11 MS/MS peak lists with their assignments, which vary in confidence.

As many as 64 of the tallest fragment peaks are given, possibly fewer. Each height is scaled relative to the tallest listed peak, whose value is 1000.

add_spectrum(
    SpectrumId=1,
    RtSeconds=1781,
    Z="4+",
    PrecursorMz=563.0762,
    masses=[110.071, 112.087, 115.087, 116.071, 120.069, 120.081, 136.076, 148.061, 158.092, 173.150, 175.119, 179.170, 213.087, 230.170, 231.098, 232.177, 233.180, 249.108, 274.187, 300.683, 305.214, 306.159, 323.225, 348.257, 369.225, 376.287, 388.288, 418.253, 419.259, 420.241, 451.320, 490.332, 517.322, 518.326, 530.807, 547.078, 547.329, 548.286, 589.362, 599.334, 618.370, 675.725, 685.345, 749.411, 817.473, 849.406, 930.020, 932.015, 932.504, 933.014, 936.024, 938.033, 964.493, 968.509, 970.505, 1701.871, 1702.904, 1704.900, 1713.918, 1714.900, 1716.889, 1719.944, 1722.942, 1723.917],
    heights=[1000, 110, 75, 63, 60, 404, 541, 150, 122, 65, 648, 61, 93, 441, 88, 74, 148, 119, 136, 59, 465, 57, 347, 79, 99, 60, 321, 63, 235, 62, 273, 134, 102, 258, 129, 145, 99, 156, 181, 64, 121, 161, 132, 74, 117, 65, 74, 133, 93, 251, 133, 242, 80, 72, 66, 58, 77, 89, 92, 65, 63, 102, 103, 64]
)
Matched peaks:
| m/z | ion |
|---|---|
| 305.214 | tag ion |
| 451.320 | y1 |
| 518.326 | b2 |
| 419.259 | b1 |
| 589.362 | b3 |
| 547.078 | p-CH4SO++++ |
| 490.332 | a2 |
| 817.473 | b5 |
| 112.087 | R-NH3 immonium |
| 547.329 | p-CH4SO++++ 13C |
Top candidate: (+304.21)-NVALDRDMM(+15.99)K(+304.21)K(+304.21), toss-up, 45% or (+304.21)-NVALDRDM(+15.99)MK(+304.21)K(+304.21), toss-up, 40%

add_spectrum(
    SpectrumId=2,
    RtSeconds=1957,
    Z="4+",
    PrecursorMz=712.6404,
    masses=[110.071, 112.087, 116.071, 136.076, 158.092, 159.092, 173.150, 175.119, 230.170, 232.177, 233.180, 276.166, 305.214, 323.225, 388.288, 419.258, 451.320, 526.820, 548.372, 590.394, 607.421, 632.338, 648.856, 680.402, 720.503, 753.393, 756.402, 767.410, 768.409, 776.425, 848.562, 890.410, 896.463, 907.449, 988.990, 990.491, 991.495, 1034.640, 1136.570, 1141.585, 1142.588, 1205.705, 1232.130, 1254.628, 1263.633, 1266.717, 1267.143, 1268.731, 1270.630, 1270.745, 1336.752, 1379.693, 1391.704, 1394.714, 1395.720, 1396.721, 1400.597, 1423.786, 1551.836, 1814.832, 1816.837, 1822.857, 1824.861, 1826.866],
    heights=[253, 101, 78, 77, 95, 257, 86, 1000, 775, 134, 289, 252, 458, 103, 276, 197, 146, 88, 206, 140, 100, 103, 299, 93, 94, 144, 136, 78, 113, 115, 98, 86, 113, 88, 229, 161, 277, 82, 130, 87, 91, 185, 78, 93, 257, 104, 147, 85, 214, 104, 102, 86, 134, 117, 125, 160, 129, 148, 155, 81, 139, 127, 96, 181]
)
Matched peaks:
| m/z | ion |
|---|---|
| 175.119 | y1 |
| 305.214 | tag ion |
| 648.856 | b6++ |
| 991.495 | b12-H2O++ |
| 159.092 | W immonium |
| 419.258 | b1 |
| 1205.705 | y7 |
| 990.491 | y14-NH3++ |
| 1551.836 | y10 |
| 1423.786 | y9 |
| 590.394 | y2-NH3 |
| 756.402 | b8++ |
| 776.425 | y10++ |
| 1336.752 | y8 |
| 112.087 | R-NH3 immonium |
| 607.421 | y2 |
| 848.562 | y4 |
| 158.092 | y1-NH3 |
| 720.503 | y3 |
| 526.820 | b4++ |
| 907.449 | b11++ |
| 1034.640 | y5 |
| 767.410 | y10-H2O++ |
Top candidate: (+304.21)-NK(+304.21)SNEDQSMGNWQIK(+304.21)R, near certain, 99%
Formula: C103[13C]21H202N30[15N]6O37S

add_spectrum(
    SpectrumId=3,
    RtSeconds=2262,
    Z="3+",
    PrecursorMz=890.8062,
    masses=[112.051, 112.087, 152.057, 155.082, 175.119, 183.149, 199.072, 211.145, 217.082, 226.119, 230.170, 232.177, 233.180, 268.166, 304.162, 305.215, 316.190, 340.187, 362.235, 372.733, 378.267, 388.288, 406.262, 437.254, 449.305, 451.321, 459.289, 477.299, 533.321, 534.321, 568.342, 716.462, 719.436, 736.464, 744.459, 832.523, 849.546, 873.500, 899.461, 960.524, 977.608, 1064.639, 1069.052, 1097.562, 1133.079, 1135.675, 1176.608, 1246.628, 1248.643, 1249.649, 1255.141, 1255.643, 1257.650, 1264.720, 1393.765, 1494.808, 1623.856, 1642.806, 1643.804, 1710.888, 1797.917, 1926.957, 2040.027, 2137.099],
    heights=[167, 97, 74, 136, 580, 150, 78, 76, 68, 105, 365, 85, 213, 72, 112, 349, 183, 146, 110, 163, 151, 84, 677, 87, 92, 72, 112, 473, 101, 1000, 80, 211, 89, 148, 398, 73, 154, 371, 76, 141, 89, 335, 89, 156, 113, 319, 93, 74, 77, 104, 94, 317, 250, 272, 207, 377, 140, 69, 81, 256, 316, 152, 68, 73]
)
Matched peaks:
| m/z | ion |
|---|---|
| 534.321 | b3 |
| 406.262 | b1 |
| 175.119 | y1 |
| 477.299 | b2 |
| 744.459 | b5 |
| 1494.808 | y10 |
| 873.500 | b6 |
| 305.215 | tag ion |
| 1064.639 | y6 |
| 1135.675 | y7 |
| 1797.917 | y13 |
| 1264.720 | y8 |
| 1710.888 | y12 |
| 716.462 | a5 |
| 1393.765 | y9 |
| 1097.562 | y17++ |
| 849.546 | y4 |
| 1926.957 | y14 |
| 378.267 | a1 |
| 183.149 | int. PL-CO |
| 736.464 | y3 |
| 340.187 | int. PLE |
| 960.524 | b7 |
| 1623.856 | y11 |
| 155.082 | int. GP |
| 1133.079 | y18++ |
| 304.162 | y2 |
| 459.289 | b2-H2O |
| 226.119 | int. AGP |
| 112.087 | R-NH3 immonium |
| 1176.608 | b9 |
| 449.305 | a2 |
| 719.436 | y3-NH3 |
| 977.608 | y5 |
| 1069.052 | y16++ |
| 568.342 | y7++ |
| 199.072 | int. ES-H2O |
| 1248.643 | b18++ |
| 899.461 | y13++ |
| 211.145 | int. PL |
| 832.523 | y4-NH3 |
| 2137.099 | y16 |
| 268.166 | int. GPL |
| 2040.027 | y15 |
| 217.082 | int. ES |
Top candidate: (+304.21)-TAGPLESSETEEASQLK(+304.21)ER, near certain, 99%
Formula: C100[13C]14H190N26[15N]4O42

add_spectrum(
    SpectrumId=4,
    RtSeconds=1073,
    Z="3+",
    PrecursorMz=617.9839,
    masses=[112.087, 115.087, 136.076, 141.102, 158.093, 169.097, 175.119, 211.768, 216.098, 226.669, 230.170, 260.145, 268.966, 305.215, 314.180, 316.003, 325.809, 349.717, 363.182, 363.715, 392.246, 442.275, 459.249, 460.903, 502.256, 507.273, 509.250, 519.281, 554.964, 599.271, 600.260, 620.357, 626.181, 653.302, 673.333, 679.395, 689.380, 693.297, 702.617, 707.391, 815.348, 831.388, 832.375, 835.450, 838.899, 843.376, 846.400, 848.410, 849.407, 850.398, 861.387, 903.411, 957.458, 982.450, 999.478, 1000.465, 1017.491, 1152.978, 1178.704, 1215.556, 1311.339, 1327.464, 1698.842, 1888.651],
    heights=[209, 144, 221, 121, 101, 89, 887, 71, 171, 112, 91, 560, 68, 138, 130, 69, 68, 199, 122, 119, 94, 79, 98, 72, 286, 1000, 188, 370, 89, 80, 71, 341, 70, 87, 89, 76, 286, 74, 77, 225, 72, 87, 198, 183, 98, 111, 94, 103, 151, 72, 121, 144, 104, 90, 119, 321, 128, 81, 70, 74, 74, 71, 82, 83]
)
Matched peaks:
| m/z | ion |
|---|---|
| 507.273 | b2 |
| 175.119 | y1 |
| 260.145 | y4++ |
| 519.281 | y4 |
| 620.357 | b3 |
| 1000.465 | y9-NH3 |
| 502.256 | y4-NH3 |
| 689.380 | b4-H2O |
| 707.391 | b4 |
| 112.087 | R-NH3 immonium |
| 832.375 | y7-NH3 |
| 509.250 | y9++ |
| 835.450 | b5 |
| 216.098 | int. SQ |
| 849.407 | y7 |
| 903.411 | y8-NH3 |
| 305.215 | tag ion |
| 1017.491 | y9 |
| 141.102 | int. PA-CO |
| 999.478 | y9-H2O |
| 158.093 | y1-NH3 |
| 392.246 | b1 |
| 673.333 | y12++ |
| 169.097 | int. PA |
| 831.388 | y7-H2O |
| 679.395 | a4 |
| 1215.556 | y11-NH3 |
Top candidate: (+304.21)-SDISQPASQDGMRR, near certain, 99%
Formula: C68[13C]7H127N23[15N]2O27S

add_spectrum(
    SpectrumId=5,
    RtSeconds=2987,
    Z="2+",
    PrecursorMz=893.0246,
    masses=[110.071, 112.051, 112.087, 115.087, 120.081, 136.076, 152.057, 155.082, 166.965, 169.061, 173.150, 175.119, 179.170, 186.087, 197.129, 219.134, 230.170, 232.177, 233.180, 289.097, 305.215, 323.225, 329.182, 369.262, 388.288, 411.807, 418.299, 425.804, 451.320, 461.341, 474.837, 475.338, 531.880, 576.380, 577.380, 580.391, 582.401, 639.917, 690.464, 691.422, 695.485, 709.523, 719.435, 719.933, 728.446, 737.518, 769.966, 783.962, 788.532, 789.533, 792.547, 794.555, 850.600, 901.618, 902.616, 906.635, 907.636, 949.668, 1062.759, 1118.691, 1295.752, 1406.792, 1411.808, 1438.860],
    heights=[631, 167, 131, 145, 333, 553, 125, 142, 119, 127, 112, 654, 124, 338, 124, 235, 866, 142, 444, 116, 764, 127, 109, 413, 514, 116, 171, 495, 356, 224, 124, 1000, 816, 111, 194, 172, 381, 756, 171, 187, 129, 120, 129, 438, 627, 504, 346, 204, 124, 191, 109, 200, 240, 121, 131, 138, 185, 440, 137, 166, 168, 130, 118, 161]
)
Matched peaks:
| m/z | ion |
|---|---|
| 305.215 | tag ion |
| 639.917 | b6++ |
| 737.518 | b1 |
| 949.668 | b3 |
| 719.933 | b8++ |
| 582.401 | b5++ |
| 850.600 | b2 |
| 219.134 | y2 |
| 783.962 | b9++ |
| 691.422 | b7++ |
| 1438.860 | b8 |
| 1062.759 | b4 |
| 709.523 | a1 |
| 289.097 | int. CGQ |
| 329.182 | y3-H2O |
Top candidate: (+304.21)-K(+304.21)IVITDCGQLS, near certain, 99%
Formula: C66[13C]14H139N15[15N]4O23S

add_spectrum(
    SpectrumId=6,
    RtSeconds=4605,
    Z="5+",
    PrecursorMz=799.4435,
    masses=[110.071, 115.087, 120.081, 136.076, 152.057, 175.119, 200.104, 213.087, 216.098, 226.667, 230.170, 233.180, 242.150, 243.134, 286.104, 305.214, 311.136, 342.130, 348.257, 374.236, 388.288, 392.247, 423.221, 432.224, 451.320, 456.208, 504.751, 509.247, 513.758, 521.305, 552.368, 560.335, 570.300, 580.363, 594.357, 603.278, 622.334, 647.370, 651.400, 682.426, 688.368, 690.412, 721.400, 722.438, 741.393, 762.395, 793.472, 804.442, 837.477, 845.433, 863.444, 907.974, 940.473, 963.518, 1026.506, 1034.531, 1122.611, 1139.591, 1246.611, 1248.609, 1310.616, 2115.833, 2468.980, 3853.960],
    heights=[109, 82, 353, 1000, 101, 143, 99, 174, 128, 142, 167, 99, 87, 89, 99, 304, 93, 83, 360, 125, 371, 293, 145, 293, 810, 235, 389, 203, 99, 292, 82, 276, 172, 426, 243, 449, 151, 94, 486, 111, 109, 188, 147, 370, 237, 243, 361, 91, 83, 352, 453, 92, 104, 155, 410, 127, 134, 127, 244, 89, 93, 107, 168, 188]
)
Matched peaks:
| m/z | ion |
|---|---|
| 136.076 | Y immonium |
| 451.320 | y1 |
| 651.400 | y3 |
| 863.444 | b6 |
| 580.363 | y2 |
| 1026.506 | b7 |
| 722.438 | y4 |
| 793.472 | y5 |
| 120.081 | F immonium |
| 845.433 | b6-H2O |
| 305.214 | tag ion |
| 392.247 | b1 |
| 560.335 | b3 |
| 762.395 | b5 |
| 690.412 | int. GEAK(+304.21) |
| 216.098 | int. SQ |
| 1139.591 | b8 |
| 200.104 | int. QA |
| 647.370 | b4 |
| 243.134 | int. IE |
| 242.150 | int. QL |
Top candidate: (+304.21)-SPASDTYIVFGEAK(+304.21)IEDLSQQAQLAAAEK(+304.21), very likely, 90%
Formula: C159[13C]21H289N37[15N]6O57

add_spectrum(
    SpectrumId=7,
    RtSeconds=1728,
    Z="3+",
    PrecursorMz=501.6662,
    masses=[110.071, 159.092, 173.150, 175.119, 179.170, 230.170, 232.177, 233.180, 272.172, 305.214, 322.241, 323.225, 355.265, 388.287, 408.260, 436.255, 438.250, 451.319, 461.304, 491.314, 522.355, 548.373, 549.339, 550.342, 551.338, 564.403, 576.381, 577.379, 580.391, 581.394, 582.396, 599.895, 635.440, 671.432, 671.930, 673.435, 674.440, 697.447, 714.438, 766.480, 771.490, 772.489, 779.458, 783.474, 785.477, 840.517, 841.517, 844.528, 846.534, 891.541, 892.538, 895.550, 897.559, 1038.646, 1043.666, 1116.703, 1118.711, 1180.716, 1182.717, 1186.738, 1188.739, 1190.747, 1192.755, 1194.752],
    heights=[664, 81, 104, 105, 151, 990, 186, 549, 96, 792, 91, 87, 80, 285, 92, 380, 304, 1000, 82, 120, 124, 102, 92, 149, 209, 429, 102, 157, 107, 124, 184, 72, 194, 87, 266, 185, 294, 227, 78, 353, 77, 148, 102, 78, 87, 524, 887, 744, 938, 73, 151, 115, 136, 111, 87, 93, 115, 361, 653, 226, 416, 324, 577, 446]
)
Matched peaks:
| m/z | ion |
|---|---|
| 451.319 | y1 |
| 305.214 | tag ion |
| 674.440 | b3 |
| 635.440 | y3 |
| 522.355 | y2 |
| 491.314 | b6++ |
| 771.490 | b4 |
Top candidate: (+304.21)-RGRPPLAK(+304.21), very likely, 90%
Formula: C55[13C]14H121N17[15N]4O15

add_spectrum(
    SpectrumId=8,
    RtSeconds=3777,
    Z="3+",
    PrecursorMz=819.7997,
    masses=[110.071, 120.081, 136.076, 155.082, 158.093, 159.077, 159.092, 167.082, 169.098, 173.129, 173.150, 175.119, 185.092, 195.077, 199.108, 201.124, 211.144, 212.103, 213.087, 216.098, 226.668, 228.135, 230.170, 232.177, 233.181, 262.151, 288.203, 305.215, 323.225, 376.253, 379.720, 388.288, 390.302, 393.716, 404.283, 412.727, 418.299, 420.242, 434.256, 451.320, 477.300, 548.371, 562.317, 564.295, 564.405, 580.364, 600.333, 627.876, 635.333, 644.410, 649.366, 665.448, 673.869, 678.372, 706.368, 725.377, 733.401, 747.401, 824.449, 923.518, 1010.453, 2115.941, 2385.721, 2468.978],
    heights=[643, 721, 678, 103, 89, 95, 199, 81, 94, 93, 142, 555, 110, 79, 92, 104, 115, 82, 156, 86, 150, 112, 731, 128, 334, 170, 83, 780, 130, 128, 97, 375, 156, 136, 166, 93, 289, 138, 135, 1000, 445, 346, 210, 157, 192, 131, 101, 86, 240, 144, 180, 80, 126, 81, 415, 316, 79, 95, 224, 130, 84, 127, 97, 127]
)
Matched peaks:
| m/z | ion |
|---|---|
| 451.320 | y1 |
| 305.215 | tag ion |
| 120.081 | F immonium |
| 564.405 | y2 |
| 420.242 | b1 |
| 673.869 | b6++ |
| 600.333 | b5++ |
| 747.401 | b7++ |
| 665.448 | y3 |
Top candidate: (+304.21)-DK(+304.21)MESFFLGETLK(+304.21), near certain, 99%
Formula: C94[13C]21H184N18[15N]6O31S

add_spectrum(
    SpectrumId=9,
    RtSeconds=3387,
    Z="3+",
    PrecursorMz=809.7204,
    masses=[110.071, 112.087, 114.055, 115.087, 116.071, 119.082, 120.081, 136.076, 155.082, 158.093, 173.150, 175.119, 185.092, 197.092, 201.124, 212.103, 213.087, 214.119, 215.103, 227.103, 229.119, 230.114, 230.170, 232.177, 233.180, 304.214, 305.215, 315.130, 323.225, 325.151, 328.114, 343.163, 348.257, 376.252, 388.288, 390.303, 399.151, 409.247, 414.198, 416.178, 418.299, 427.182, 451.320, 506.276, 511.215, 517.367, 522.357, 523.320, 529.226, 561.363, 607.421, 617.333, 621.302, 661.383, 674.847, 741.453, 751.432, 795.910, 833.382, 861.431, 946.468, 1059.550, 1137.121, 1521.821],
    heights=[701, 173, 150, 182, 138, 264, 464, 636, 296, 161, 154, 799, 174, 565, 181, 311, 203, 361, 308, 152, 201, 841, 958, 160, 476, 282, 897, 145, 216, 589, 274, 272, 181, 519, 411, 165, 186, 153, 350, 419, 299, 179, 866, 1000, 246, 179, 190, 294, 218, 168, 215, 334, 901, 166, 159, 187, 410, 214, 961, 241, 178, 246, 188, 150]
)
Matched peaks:
| m/z | ion |
|---|---|
| 305.215 | tag ion |
| 451.320 | y1 |
| 325.151 | b3-H2O |
| 197.092 | b2-H2O |
| 414.198 | b4 |
| 215.103 | b2 |
| 304.214 | y2++ |
| 343.163 | b3 |
| 511.215 | b5-H2O |
| 529.226 | b5 |
| 607.421 | y2 |
| 112.087 | R-NH3 immonium |
| 114.055 | b1 |
Top candidate: (+42.01)-ATQADLMELDMAM(+15.99)EPDRK(+304.21), toss-up, 55% or (+42.01)-ATQADLMELDM(+15.99)AMEPDRK(+304.21), long shot, 20% or (+42.01)-ATQADLM(+15.99)ELDMAMEPDRK(+304.21), long shot, 15%

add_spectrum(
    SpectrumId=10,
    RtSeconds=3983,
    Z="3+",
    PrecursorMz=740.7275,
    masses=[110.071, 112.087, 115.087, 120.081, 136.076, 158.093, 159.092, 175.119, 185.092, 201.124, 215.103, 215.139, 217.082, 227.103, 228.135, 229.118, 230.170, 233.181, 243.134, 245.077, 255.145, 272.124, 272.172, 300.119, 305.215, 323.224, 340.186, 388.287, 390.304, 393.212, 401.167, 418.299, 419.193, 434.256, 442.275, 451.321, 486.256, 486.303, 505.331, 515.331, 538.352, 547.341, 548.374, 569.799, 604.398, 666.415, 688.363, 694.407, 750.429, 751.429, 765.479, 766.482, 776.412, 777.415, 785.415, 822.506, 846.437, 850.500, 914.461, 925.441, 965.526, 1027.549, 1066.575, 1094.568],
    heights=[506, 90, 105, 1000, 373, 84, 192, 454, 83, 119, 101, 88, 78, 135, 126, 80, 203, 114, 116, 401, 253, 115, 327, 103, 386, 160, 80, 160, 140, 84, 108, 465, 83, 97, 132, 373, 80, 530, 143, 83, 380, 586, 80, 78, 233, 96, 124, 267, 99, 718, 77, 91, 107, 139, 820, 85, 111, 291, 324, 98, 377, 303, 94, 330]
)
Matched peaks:
| m/z | ion |
|---|---|
| 120.081 | F immonium |
| 785.415 | y7 |
| 751.429 | b4 |
| 547.341 | b2 |
| 486.303 | y4 |
| 418.299 | b1 |
| 175.119 | y1 |
| 245.077 | int. DE |
| 305.215 | tag ion |
| 965.526 | b6 |
| 1094.568 | b7 |
| 272.172 | y2 |
| 914.461 | y8 |
| 1027.549 | y9 |
| 850.500 | b5 |
| 694.407 | b3 |
| 255.145 | y2-NH3 |
| 390.304 | a1 |
| 227.103 | int. EP |
| 688.363 | y6 |
| 201.124 | int. EV-CO |
| 243.134 | int. IE |
| 272.124 | int. GVD |
| 401.167 | int. GVDE |
| 300.119 | int. PSD |
| 215.103 | int. VD |
| 666.415 | a3 |
| 1066.575 | a7 |
| 112.087 | R-NH3 immonium |
| 215.139 | int. TL |
| 822.506 | a5 |
| 158.093 | y1-NH3 |
| 393.212 | y7++ |
| 185.092 | int. PS |
| 419.193 | int. FGVD |
| 229.118 | int. EV |
| 340.186 | int. IEP |
| 217.082 | int. DT |
Top candidate: (+304.21)-IEFGVDEVIEPSDTLPR, near certain, 99%
Formula: C93[13C]7H159N21[15N]2O33

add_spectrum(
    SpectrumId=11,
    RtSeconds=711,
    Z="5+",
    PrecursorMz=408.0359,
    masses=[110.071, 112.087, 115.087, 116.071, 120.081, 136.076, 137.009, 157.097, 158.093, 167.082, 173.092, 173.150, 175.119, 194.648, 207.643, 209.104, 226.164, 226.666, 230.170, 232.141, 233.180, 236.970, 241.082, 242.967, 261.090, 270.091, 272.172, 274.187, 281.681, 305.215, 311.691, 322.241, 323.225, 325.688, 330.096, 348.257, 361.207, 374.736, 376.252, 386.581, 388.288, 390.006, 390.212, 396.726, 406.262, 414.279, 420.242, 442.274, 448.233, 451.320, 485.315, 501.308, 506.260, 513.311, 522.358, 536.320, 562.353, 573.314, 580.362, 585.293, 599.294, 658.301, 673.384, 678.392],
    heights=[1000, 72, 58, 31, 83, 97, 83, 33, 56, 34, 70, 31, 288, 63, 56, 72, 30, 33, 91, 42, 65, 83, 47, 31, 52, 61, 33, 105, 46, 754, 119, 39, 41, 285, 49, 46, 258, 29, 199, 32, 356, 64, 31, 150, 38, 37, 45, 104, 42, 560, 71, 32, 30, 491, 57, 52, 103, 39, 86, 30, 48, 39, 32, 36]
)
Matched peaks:
| m/z | ion |
|---|---|
| 110.071 | H immonium |
| 305.215 | tag ion |
| 451.320 | y1 |
| 513.311 | b2 |
| 325.688 | b3++ |
| 361.207 | b4++ |
| 376.252 | b1 |
| 396.726 | b5++ |
| 562.353 | y2-H2O |
| 580.362 | y2 |
| 209.104 | int. HA |
| 485.315 | a2 |
| 536.320 | int. CK(+304.21) |
| 348.257 | a1 |
| 281.681 | y2-H2O++ |
| 448.233 | b6++ |
| 678.392 | int. AACK(+304.21) |
| 226.164 | y1++ |
Top candidate: (+304.21)-AHHAACK(+304.21)EEK(+304.21), near certain, 99%
Formula: C70[13C]21H149N19[15N]6O24S

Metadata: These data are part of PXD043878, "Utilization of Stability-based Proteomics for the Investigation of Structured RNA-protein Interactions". The sample originates from Homo sapiens. Recorded for this sample: strain: LNCaP; material: nuclear lysate. Digested with trypsin. MS2 spectra: HCD, acquired on Orbitrap Exploris 480.